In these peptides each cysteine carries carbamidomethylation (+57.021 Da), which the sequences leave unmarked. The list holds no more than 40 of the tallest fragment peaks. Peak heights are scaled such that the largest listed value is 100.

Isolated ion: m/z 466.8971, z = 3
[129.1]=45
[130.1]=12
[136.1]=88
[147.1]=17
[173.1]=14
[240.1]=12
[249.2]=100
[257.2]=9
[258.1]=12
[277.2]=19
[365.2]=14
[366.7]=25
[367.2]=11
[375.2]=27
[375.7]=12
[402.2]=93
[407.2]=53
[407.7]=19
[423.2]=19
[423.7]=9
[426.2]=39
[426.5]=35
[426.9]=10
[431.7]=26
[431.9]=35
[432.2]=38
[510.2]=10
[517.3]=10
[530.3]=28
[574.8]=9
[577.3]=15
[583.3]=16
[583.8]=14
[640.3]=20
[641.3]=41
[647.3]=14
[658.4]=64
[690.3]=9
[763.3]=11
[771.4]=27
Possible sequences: unidentified

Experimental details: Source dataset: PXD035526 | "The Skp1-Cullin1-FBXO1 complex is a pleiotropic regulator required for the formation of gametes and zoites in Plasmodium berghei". Sampled organism(s): Plasmodium berghei anka. Recorded for this sample: strain: ANKA; extract: anti-HA co-immunoprecipitation. MS2 resolution: low (0.5 m/z tolerance).